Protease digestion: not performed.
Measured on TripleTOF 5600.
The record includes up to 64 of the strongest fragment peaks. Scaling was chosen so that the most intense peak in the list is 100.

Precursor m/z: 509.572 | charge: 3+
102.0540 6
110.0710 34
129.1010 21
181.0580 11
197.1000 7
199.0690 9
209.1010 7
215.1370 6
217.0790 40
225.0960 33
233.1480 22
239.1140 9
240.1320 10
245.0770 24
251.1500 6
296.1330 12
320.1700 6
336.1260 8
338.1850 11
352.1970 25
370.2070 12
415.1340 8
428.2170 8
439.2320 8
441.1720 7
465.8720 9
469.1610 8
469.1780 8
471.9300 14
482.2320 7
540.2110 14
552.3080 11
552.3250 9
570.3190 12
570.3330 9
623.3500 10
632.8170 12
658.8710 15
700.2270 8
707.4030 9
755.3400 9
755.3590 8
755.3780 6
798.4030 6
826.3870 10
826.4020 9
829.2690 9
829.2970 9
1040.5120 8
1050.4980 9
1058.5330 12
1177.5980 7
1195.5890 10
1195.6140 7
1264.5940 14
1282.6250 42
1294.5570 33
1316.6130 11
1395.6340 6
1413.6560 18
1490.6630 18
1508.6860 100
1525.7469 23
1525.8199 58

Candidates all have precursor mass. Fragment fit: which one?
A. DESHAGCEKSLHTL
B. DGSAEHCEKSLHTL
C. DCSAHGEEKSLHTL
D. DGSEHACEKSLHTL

Candidate A. The counts of b and y ions that match are 14 for A, 8 for B, 8 for C and 8 for D.

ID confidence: very high
Assignments: 102.0540 = Imm-E, 110.0710 = Imm-H, 215.1370 = y2-18, 217.0790 = a2, 233.1480 = y2, 245.0770 = b2, 296.1330 = int(SHA), 320.1700 = int(SLH-18), 338.1850 = int(SLH), 352.1970 = y3-18, 370.2070 = y3, 415.1340 = b8^2+, 428.2170 = y12^3+, 439.2320 = int(SLHT), 441.1720 = a4, 469.1610 = b4, 540.2110 = b5, 552.3080 = y5-18, 570.3190 = y5, 632.8170 = y12-18^2+, 700.2270 = b7, 829.2690 = b8, 1040.5120 = y10-18, 1058.5330 = y10, 1177.5980 = y11-18, 1195.5890 = y11, 1264.5940 = y12-18, 1282.6250 = y12, 1294.5570 = b12, 1395.6340 = b13